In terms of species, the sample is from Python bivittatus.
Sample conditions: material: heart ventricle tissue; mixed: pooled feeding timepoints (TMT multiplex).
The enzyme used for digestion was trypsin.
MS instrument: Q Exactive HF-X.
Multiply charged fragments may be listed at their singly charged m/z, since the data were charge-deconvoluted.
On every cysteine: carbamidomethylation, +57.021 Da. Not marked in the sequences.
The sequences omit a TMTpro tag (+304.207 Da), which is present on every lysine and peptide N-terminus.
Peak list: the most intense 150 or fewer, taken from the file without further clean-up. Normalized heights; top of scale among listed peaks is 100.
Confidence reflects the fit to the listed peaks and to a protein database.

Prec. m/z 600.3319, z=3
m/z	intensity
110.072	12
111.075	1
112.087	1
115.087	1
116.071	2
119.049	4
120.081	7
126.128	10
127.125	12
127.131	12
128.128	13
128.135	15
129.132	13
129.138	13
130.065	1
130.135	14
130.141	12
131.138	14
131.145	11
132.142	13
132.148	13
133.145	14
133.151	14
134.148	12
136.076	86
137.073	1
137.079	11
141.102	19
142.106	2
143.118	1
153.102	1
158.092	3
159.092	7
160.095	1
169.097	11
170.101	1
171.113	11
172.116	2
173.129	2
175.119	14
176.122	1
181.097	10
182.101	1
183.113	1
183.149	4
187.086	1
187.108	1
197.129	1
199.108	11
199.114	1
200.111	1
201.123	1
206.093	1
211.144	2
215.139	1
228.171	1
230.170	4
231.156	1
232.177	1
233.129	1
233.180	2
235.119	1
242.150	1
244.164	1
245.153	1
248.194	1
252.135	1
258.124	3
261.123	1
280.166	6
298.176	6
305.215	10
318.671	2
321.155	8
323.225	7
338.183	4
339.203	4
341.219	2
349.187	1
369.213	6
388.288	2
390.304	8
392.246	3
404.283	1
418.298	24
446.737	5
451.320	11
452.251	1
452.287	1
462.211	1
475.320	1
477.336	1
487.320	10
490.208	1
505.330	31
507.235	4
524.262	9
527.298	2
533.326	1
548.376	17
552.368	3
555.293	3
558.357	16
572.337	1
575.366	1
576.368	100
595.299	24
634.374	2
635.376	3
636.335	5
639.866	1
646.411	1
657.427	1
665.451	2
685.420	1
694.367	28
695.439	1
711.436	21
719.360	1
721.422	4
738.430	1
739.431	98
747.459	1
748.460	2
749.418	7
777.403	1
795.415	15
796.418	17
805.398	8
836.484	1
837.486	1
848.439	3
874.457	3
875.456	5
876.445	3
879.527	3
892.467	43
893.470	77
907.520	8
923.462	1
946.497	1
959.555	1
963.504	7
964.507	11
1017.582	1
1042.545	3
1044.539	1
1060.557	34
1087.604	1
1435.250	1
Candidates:
#1 ISAYPAPTVAWYR	secure
Modifications: only the fixed ones; Formula: C80[13C]7H128N18[15N]2O21; Error: +0.0 ppm; Matched intensity: 79%; Cleavages seen: 12 of 12; Neutral mass: 1797.974 Da; Residues whose order the peaks leave open: none
Annotated peaks:
* 175.119 = y1
* 338.183 = y2
* 524.262 = y3
* 595.299 = y4
* 694.367 = y5
* 795.415 = y6
* 892.467 = y7
* 446.737 = y7++
* 963.504 = y8
* 1060.557 = y9
* 418.298 = b1
* 505.330 = b2
* 576.368 = b3
* 739.431 = b4
* 836.484 = b5
* 907.520 = b6
* 158.092 = y1-NH3
* 321.155 = y2-NH3
* 507.235 = y3-NH3
* 777.403 = y6-H2O
* 874.457 = y7-H2O
* 1042.545 = y9-H2O
* 487.320 = b2-H2O
* 558.357 = b3-H2O
* 721.422 = b4-H2O
* 1087.604 = b8-H2O
* 390.304 = a1
* 477.336 = a2
* 548.376 = a3
* 711.436 = a4
* 879.527 = a6
* 141.102 = int(PA-CO)
* 143.118 = int(VA-CO)
* 169.097 = int(PA)
* 171.113 = int(VA)
* 173.129 = int(TV-CO)
* 181.097 = int(PT-H2O)
* 183.113 = int(TV-H2O)
* 199.108 = int(PT)
* 201.123 = int(TV)
* 233.129 = int(YP-CO)
* 258.124 = int(AW)
* 261.123 = int(YP)
* 280.166 = int(PTV-H2O)
* 298.176 = int(PTV)
* 369.213 = int(APTV)
* 555.293 = int(PTVAW)
* 112.087 = imm(R-NH3)
* 136.076 = imm(Y)
* 159.092 = imm(W)
* 305.215 = cleaved tag
* 126.128 = tag reporter
* 127.125 = tag reporter
* 127.131 = tag reporter
* 128.128 = tag reporter
* 128.135 = tag reporter
* 129.132 = tag reporter
* 129.138 = tag reporter
* 130.135 = tag reporter
* 130.141 = tag reporter
* 131.138 = tag reporter
* 131.145 = tag reporter
* 132.142 = tag reporter
* 132.148 = tag reporter
* 133.145 = tag reporter
* 133.151 = tag reporter
* 134.148 = tag reporter
* 137.079 = imm(Y) isotope
* 142.106 = int(PA-CO) isotope
* 160.095 = imm(W) isotope
* 170.101 = int(PA) isotope
* 172.116 = int(VA) isotope
* 176.122 = y1 isotope
* 182.101 = int(PT-H2O) isotope
* 200.111 = int(PT) isotope
* 837.486 = b5 isotope